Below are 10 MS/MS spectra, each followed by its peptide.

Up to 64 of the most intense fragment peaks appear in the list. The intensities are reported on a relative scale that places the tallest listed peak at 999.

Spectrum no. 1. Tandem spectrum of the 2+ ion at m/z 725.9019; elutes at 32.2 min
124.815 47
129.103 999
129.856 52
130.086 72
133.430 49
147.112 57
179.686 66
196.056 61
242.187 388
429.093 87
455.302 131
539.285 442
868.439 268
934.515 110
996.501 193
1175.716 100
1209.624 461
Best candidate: LKNVQLTDAGTYK (90%)
Calculated mass: 1449.7827 Da | Source protein: V-set domain-containing T-cell activation inhibitor 1 (VTCN1, Q7Z7D3) | Location: 117-129 | Order not fixed by the main ion series: L1-K2, N3-V4, L6-D8, A9-Y12
Peaks accounted for:
124.815 47 unassigned
129.103 999 y1-H2O+
129.856 52 unassigned
130.086 72 y1-NH3+
133.430 49 unassigned
147.112 57 y1+
179.686 66 unassigned
196.056 61 unassigned
242.187 388 b2+
429.093 87 unassigned
455.302 131 b4+
539.285 442 y5+
868.439 268 y8+
934.515 110 unassigned
996.501 193 y9+
1175.716 100 unassigned
1209.624 461 y11+

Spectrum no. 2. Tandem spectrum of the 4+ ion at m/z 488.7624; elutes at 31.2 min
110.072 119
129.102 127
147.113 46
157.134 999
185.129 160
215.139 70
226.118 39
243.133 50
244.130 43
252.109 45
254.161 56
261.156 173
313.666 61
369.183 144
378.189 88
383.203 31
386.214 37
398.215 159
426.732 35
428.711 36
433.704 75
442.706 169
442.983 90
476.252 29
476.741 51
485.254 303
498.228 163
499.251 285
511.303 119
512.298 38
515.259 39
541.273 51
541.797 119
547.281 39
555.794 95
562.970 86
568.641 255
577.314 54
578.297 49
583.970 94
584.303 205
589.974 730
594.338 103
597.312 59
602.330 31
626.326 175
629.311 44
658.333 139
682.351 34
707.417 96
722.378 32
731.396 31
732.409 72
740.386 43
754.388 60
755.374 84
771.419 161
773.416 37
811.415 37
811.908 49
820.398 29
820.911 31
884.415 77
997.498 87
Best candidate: AIPREDKEEILM(ox)LHNK (99%)
Calculated mass: 1951.0197 Da | Source protein: Cysteine-rich secretory protein LCCL domain-containing 2 (CRISPLD2, Q9H0B8) | Location: 50-65 | Order not fixed by the main ion series: A1-I2, P3-D6, K7-I10
Peaks accounted for:
110.072 119 immonium H
129.102 127 y1-H2O+
147.113 46 y1+
157.134 999 a2+
185.129 160 b2+
215.139 70 int. EI-CO
226.118 39 unassigned
243.133 50 int. EI
244.130 43 y2-NH3+
252.109 45 int. HN
254.161 56 int. PR
261.156 173 y2+
313.666 61 unassigned
369.183 144 unassigned
378.189 88 unassigned
383.203 31 int. PRE
386.214 37 y6++
398.215 159 y3+
426.732 35 unassigned
428.711 36 unassigned
433.704 75 unassigned
442.706 169 unassigned
442.983 90 unassigned
476.252 29 unassigned
476.741 51 unassigned
485.254 303 unassigned
498.228 163 int. PRED
499.251 285 unassigned
511.303 119 y4+
512.298 38 unassigned
515.259 39 unassigned
541.273 51 unassigned
541.797 119 unassigned
547.281 39 unassigned
555.794 95 unassigned
562.970 86 unassigned
568.641 255 unassigned
577.314 54 unassigned
578.297 49 unassigned
583.970 94 unassigned
584.303 205 unassigned
589.974 730 y14+++
594.338 103 y5-CH4SO+
597.312 59 unassigned
602.330 31 unassigned
626.326 175 int. PREDK
629.311 44 unassigned
658.333 139 y5+
682.351 34 b6+
707.417 96 y6-CH4SO+
722.378 32 unassigned
731.396 31 unassigned
732.409 72 unassigned
740.386 43 unassigned
754.388 60 y6-NH3+
755.374 84 int. PREDKE
771.419 161 y6+
773.416 37 unassigned
811.415 37 unassigned
811.908 49 unassigned
820.398 29 unassigned
820.911 31 unassigned
884.415 77 unassigned
997.498 87 unassigned

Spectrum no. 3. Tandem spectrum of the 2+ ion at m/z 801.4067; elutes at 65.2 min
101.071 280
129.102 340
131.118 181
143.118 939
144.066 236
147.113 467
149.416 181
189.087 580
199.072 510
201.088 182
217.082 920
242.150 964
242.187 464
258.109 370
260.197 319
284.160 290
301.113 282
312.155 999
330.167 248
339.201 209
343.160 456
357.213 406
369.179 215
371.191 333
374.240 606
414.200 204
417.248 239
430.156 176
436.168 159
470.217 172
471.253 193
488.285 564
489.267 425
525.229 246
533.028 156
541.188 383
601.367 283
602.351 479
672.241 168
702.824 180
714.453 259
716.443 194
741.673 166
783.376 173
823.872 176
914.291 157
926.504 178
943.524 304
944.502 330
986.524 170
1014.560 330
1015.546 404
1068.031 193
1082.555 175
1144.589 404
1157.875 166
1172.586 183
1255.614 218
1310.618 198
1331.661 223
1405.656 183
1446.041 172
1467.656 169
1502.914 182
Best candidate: DTLQEAN(deam)DILNNLK (90%) or DTLQEANDILN(deam)NLK (5%)
Calculated mass: 1600.7944 Da | Source protein: Laminin subunit gamma-1 (LAMC1, P11047) | Location: 1358-1371 | Order not fixed by the main ion series: D1-T2, N7-D8
Peaks accounted for, assuming the first:
101.071 280 immonium Q
129.102 340 y1-H2O+
131.118 181 unassigned
143.118 939 unassigned
144.066 236 unassigned
147.113 467 y1+
149.416 181 unassigned
189.087 580 a2+
199.072 510 b2-H2O+
201.088 182 unassigned
217.082 920 b2+
242.150 964 unassigned
242.187 464 y2-H2O+
258.109 370 unassigned
260.197 319 y2+
284.160 290 unassigned
301.113 282 unassigned
312.155 999 b3-H2O+
330.167 248 b3+
339.201 209 unassigned
343.160 456 unassigned
357.213 406 y3-NH3+
369.179 215 unassigned
371.191 333 int. LQE
374.240 606 y3+
414.200 204 unassigned
417.248 239 unassigned
430.156 176 unassigned
436.168 159 unassigned
470.217 172 unassigned
471.253 193 y4-NH3+
488.285 564 y4+
489.267 425 unassigned
525.229 246 unassigned
533.028 156 unassigned
541.188 383 unassigned
601.367 283 y5+
602.351 479 unassigned
672.241 168 unassigned
702.824 180 unassigned
714.453 259 y6+
716.443 194 unassigned
741.673 166 unassigned
783.376 173 unassigned
823.872 176 unassigned
914.291 157 unassigned
926.504 178 y8-H2O+
943.524 304 unassigned
944.502 330 y8+
986.524 170 unassigned
1014.560 330 unassigned
1015.546 404 y9+
1068.031 193 unassigned
1082.555 175 unassigned
1144.589 404 y10+
1157.875 166 unassigned
1172.586 183 unassigned
1255.614 218 y11-NH3+
1310.618 198 unassigned
1331.661 223 unassigned
1405.656 183 unassigned
1446.041 172 unassigned
1467.656 169 unassigned
1502.914 182 unassigned

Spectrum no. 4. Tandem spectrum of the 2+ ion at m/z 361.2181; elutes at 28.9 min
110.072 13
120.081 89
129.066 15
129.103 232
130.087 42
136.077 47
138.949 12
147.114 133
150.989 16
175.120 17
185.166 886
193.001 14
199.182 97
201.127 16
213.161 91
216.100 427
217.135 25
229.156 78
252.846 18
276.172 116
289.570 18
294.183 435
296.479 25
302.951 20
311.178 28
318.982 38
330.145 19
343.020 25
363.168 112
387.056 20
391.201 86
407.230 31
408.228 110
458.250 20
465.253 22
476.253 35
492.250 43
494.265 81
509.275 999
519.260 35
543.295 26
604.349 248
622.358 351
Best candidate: VLTNFK (99%)
Calculated mass: 720.4170 Da | Source protein: Actin-related protein 2/3 complex subunit 5-like protein (ARPC5L, Q9BPX5) | Location: 84-89 | Order not fixed by the main ion series: none
Peaks accounted for:
110.072 13 unassigned
120.081 89 immonium F
129.066 15 unassigned
129.103 232 y1-H2O+
130.087 42 y1-NH3+
136.077 47 unassigned
138.949 12 unassigned
147.114 133 y1+
150.989 16 unassigned
175.120 17 unassigned
185.166 886 a2+
193.001 14 unassigned
199.182 97 unassigned
201.127 16 unassigned
213.161 91 b2+
216.100 427 int. TN
217.135 25 unassigned
229.156 78 unassigned
252.846 18 unassigned
276.172 116 y2-H2O+
289.570 18 unassigned
294.183 435 y2+
296.479 25 unassigned
302.951 20 unassigned
311.178 28 unassigned
318.982 38 unassigned
330.145 19 unassigned
343.020 25 unassigned
363.168 112 int. TNF
387.056 20 unassigned
391.201 86 y3-NH3+
407.230 31 unassigned
408.228 110 y3+
458.250 20 unassigned
465.253 22 unassigned
476.253 35 int. LTNF
492.250 43 y4-NH3+
494.265 81 unassigned
509.275 999 y4+
519.260 35 unassigned
543.295 26 unassigned
604.349 248 y5-H2O+
622.358 351 y5+

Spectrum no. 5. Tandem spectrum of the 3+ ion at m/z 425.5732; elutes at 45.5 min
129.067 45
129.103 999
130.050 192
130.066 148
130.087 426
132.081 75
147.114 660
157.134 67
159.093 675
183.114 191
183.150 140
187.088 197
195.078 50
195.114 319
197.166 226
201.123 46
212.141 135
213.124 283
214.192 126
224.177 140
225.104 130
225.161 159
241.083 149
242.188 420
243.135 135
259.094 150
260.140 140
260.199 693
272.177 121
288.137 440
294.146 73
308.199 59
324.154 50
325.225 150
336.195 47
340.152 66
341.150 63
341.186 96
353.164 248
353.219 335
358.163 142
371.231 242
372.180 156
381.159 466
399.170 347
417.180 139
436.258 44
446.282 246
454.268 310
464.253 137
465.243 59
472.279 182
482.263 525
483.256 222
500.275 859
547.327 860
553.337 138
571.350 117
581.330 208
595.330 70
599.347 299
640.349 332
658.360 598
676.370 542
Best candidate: KIEEVETWLK (99%)
Calculated mass: 1273.6918 Da | Source protein: Cell cycle checkpoint protein RAD17 (RAD17, O75943) | Location: 109-118 | Order not fixed by the main ion series: K1-I2
Peaks accounted for:
129.067 45 unassigned
129.103 999 y1-H2O+
130.050 192 unassigned
130.066 148 unassigned
130.087 426 y1-NH3+
132.081 75 unassigned
147.114 660 y1+
157.134 67 unassigned
159.093 675 immonium W
183.114 191 unassigned
183.150 140 unassigned
187.088 197 unassigned
195.078 50 unassigned
195.114 319 unassigned
197.166 226 unassigned
201.123 46 unassigned
212.141 135 unassigned
213.124 283 unassigned
214.192 126 a2+
224.177 140 b2-H2O+
225.104 130 unassigned
225.161 159 b2-NH3+
241.083 149 int. EE-H2O
242.188 420 b2+
243.135 135 int. IE
259.094 150 int. EE
260.140 140 int. TW-CO
260.199 693 y2+
272.177 121 unassigned
288.137 440 int. TW
294.146 73 unassigned
308.199 59 unassigned
324.154 50 unassigned
325.225 150 unassigned
336.195 47 unassigned
340.152 66 int. EEV-H2O
341.150 63 unassigned
341.186 96 unassigned
353.164 248 unassigned
353.219 335 b3-H2O+
358.163 142 int. EEV
371.231 242 b3+
372.180 156 int. IEE
381.159 466 unassigned
399.170 347 int. ETW-H2O
417.180 139 int. ETW
436.258 44 unassigned
446.282 246 y3+
454.268 310 unassigned
464.253 137 unassigned
465.243 59 unassigned
472.279 182 a4+
482.263 525 b4-H2O+
483.256 222 unassigned
500.275 859 b4+
547.327 860 y4+
553.337 138 unassigned
571.350 117 a5+
581.330 208 b5-H2O+
595.330 70 unassigned
599.347 299 b5+
640.349 332 unassigned
658.360 598 y5-H2O+
676.370 542 y5+

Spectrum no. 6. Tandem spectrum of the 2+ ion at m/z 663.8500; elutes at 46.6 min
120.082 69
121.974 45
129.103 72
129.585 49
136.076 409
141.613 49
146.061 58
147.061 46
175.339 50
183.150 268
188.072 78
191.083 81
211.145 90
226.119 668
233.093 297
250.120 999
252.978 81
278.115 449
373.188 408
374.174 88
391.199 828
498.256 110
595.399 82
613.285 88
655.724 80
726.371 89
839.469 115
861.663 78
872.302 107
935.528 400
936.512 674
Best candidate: NYLPILN(deam)SYTK (90%)
Calculated mass: 1325.6867 Da | Source protein: CLOCK-interacting pacemaker (CIPC, Q9C0C6) | Location: 152-162 | Order not fixed by the main ion series: N1-Y2, P4-I5, S8-K11
Peaks accounted for:
120.082 69 unassigned
121.974 45 unassigned
129.103 72 y1-H2O+
129.585 49 unassigned
136.076 409 immonium Y
141.613 49 unassigned
146.061 58 unassigned
147.061 46 unassigned
175.339 50 unassigned
183.150 268 int. LP-CO
188.072 78 unassigned
191.083 81 unassigned
211.145 90 int. LP
226.119 668 unassigned
233.093 297 unassigned
250.120 999 a2+
252.978 81 unassigned
278.115 449 b2+
373.188 408 b3-H2O+
374.174 88 b3-NH3+
391.199 828 b3+
498.256 110 y4+
595.399 82 unassigned
613.285 88 y5+
655.724 80 unassigned
726.371 89 y6+
839.469 115 unassigned
861.663 78 unassigned
872.302 107 unassigned
935.528 400 unassigned
936.512 674 y8+

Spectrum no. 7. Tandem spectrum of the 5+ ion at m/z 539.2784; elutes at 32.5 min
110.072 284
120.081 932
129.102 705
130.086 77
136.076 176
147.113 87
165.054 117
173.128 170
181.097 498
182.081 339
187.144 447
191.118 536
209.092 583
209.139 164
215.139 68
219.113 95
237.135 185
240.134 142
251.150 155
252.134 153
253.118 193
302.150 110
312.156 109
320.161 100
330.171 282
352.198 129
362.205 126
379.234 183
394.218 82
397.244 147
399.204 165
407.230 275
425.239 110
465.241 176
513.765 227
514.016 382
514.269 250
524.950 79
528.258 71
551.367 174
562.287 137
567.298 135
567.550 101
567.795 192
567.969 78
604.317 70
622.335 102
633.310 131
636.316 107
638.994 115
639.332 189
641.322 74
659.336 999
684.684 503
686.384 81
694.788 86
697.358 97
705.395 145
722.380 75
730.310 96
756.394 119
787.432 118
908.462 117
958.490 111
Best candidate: (pyro)-QPAFTIHVDEAEKEAQKKPAESQK (99%)
Calculated mass: 2691.3504 Da | Source protein: Cyclin-A2 (CCNA2, P20248) | Location: 96-119 | Order not fixed by the main ion series: Q1-P2, A3-T5, D9-E12, E14-K17, A20-E21, S22-Q23
Peaks accounted for:
110.072 284 immonium H
120.081 932 immonium F
129.102 705 y1-H2O+
130.086 77 y1-NH3+
136.076 176 unassigned
147.113 87 y1+
165.054 117 unassigned
173.128 170 unassigned
181.097 498 a2+
182.081 339 unassigned
187.144 447 int. TI-CO
191.118 536 int. AF-CO
209.092 583 b2+
209.139 164 int. HV-CO
215.139 68 int. TI
219.113 95 int. AF
237.135 185 int. HV
240.134 142 unassigned
251.150 155 int. IH
252.134 153 a3+
253.118 193 unassigned
302.150 110 int. AFT-H2O
312.156 109 unassigned
320.161 100 int. AFT
330.171 282 y6++
352.198 129 int. TIH
362.205 126 y3+
379.234 183 unassigned
394.218 82 y7++
397.244 147 unassigned
399.204 165 unassigned
407.230 275 unassigned
425.239 110 unassigned
465.241 176 unassigned
513.765 227 unassigned
514.016 382 unassigned
514.269 250 unassigned
524.950 79 unassigned
528.258 71 unassigned
551.367 174 unassigned
562.287 137 y5+
567.298 135 unassigned
567.550 101 unassigned
567.795 192 unassigned
567.969 78 unassigned
604.317 70 unassigned
622.335 102 y11++
633.310 131 unassigned
636.316 107 unassigned
638.994 115 y17+++
639.332 189 y17+++ isotope
641.322 74 b6+
659.336 999 y6+
684.684 503 y18+++
686.384 81 y12++
694.788 86 unassigned
697.358 97 unassigned
705.395 145 unassigned
722.380 75 y19+++
730.310 96 unassigned
756.394 119 unassigned
787.432 118 y7+
908.462 117 y16++
958.490 111 unassigned

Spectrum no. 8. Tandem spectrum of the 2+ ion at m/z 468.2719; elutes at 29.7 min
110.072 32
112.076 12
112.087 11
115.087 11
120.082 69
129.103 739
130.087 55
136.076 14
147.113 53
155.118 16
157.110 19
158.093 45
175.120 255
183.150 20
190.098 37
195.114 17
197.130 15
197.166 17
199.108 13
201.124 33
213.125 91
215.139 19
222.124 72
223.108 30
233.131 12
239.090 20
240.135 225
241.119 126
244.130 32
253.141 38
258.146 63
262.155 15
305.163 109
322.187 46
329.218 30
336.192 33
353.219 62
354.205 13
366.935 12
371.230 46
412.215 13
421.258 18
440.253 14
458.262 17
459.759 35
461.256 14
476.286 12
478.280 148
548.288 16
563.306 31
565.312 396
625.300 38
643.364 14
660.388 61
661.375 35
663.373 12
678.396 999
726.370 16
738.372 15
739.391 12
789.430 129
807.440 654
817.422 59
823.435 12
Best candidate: KELSGVFR (99%)
Calculated mass: 934.5236 Da | Source protein: Insulin receptor substrate 4 (IRS4, O14654) | Location: 248-255 | Order not fixed by the main ion series: none
Peaks accounted for:
110.072 32 unassigned
112.076 12 unassigned
112.087 11 immonium R-NH3
115.087 11 unassigned
120.082 69 immonium F
129.103 739 unassigned
130.087 55 unassigned
136.076 14 unassigned
147.113 53 unassigned
155.118 16 unassigned
157.110 19 y1-H2O+
158.093 45 y1-NH3+
175.120 255 y1+
183.150 20 unassigned
190.098 37 unassigned
195.114 17 unassigned
197.130 15 unassigned
197.166 17 unassigned
199.108 13 unassigned
201.124 33 int. LS
213.125 91 unassigned
215.139 19 unassigned
222.124 72 unassigned
223.108 30 unassigned
233.131 12 unassigned
239.090 20 unassigned
240.135 225 b2-H2O+
241.119 126 b2-NH3+
244.130 32 int. SGV
253.141 38 unassigned
258.146 63 b2+
262.155 15 unassigned
305.163 109 y2-NH3+
322.187 46 y2+
329.218 30 unassigned
336.192 33 unassigned
353.219 62 b3-H2O+
354.205 13 b3-NH3+
366.935 12 unassigned
371.230 46 b3+
412.215 13 unassigned
421.258 18 y3+
440.253 14 b4-H2O+
458.262 17 b4+
459.759 35 prec-NH3++
461.256 14 y4-NH3+
476.286 12 unassigned
478.280 148 y4+
548.288 16 y5-NH3+
563.306 31 unassigned
565.312 396 y5+
625.300 38 unassigned
643.364 14 unassigned
660.388 61 y6-H2O+
661.375 35 y6-NH3+
663.373 12 unassigned
678.396 999 y6+
726.370 16 unassigned
738.372 15 unassigned
739.391 12 unassigned
789.430 129 y7-H2O+
807.440 654 y7+
817.422 59 unassigned
823.435 12 unassigned

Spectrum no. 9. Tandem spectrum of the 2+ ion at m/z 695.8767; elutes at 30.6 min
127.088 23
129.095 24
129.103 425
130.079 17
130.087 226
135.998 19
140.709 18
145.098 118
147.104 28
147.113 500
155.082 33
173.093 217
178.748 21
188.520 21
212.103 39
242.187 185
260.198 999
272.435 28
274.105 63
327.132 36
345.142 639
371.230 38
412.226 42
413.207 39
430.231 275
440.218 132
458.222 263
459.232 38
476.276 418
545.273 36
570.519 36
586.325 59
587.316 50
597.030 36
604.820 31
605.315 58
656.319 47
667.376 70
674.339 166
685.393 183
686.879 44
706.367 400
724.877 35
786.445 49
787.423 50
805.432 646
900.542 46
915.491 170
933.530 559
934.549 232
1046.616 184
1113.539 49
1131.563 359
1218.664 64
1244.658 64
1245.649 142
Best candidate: ATGDIKVTESEIK (99%)
Calculated mass: 1389.7351 Da | Source protein: V-set domain-containing T-cell activation inhibitor 1 (VTCN1, Q7Z7D3) | Location: 234-246 | Order not fixed by the main ion series: A1-T2, G3-D4, S10-E11
Peaks accounted for:
127.088 23 unassigned
129.095 24 unassigned
129.103 425 y1-H2O+
130.079 17 unassigned
130.087 226 y1-NH3+
135.998 19 unassigned
140.709 18 unassigned
145.098 118 a2+
147.104 28 unassigned
147.113 500 y1+
155.082 33 b2-H2O+
173.093 217 b2+
178.748 21 unassigned
188.520 21 unassigned
212.103 39 b3-H2O+
242.187 185 y2-H2O+
260.198 999 y2+
272.435 28 unassigned
274.105 63 int. TGD
327.132 36 b4-H2O+
345.142 639 b4+
371.230 38 y3-H2O+
412.226 42 unassigned
413.207 39 unassigned
430.231 275 a5+
440.218 132 b5-H2O+
458.222 263 b5+
459.232 38 unassigned
476.276 418 y4+
545.273 36 unassigned
570.519 36 unassigned
586.325 59 b6+
587.316 50 y5-H2O+
597.030 36 unassigned
604.820 31 unassigned
605.315 58 y5+
656.319 47 unassigned
667.376 70 b7-H2O+
674.339 166 unassigned
685.393 183 b7+
686.879 44 prec-H2O++
706.367 400 y6+
724.877 35 unassigned
786.445 49 b8+
787.423 50 y7-H2O+
805.432 646 y7+
900.542 46 unassigned
915.491 170 b9+
933.530 559 y8+
934.549 232 unassigned
1046.616 184 y9+
1113.539 49 b11-H2O+
1131.563 359 b11+
1218.664 64 y11+
1244.658 64 b12+
1245.649 142 unassigned

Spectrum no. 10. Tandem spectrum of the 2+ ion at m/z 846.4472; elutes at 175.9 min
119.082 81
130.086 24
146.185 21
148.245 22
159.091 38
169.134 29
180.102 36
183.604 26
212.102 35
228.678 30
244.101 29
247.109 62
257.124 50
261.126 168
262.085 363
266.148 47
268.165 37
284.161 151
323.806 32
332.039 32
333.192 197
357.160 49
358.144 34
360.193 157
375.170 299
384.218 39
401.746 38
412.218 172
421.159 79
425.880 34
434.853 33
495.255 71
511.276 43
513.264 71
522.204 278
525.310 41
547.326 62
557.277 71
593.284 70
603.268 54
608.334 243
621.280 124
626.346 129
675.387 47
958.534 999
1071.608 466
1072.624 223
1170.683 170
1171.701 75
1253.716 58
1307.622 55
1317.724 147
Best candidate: TC(cam)LM(ox)VLPSVQTIWK (99%)
Calculated mass: 1690.8786 Da | Source protein: Caveolin-2 (CAV2, P51636) | Location: 121-134 | Order not fixed by the main ion series: T1-C2, P7-V9, T11-I12, W13-K14
Peaks accounted for:
119.082 81 unassigned
130.086 24 y1-NH3+
146.185 21 unassigned
148.245 22 unassigned
159.091 38 immonium W
169.134 29 unassigned
180.102 36 unassigned
183.604 26 unassigned
212.102 35 unassigned
228.678 30 unassigned
244.101 29 unassigned
247.109 62 int. M(ox)V
257.124 50 unassigned
261.126 168 int. LM(ox)
262.085 363 b2+
266.148 47 int. PSV-H2O
268.165 37 unassigned
284.161 151 int. PSV
323.806 32 unassigned
332.039 32 unassigned
333.192 197 y2+
357.160 49 b3-H2O+
358.144 34 unassigned
360.193 157 int. LM(ox)V
375.170 299 b3+
384.218 39 unassigned
401.746 38 unassigned
412.218 172 int. PSVQ
421.159 79 int. C(cam)LM(ox)
425.880 34 unassigned
434.853 33 unassigned
495.255 71 unassigned
511.276 43 unassigned
513.264 71 int. PSVQT
522.204 278 b4+
525.310 41 unassigned
547.326 62 y4+
557.277 71 b5-CH4SO+
593.284 70 unassigned
603.268 54 b5-H2O+
608.334 243 unassigned
621.280 124 b5+
626.346 129 unassigned
675.387 47 y5+
958.534 999 y8+
1071.608 466 y9+
1072.624 223 unassigned
1170.683 170 y10+
1171.701 75 unassigned
1253.716 58 unassigned
1307.622 55 unassigned
1317.724 147 y11+

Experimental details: organism=Homo sapiens. Enzymatic digestion was performed using trypsin. Fragmentation by HCD.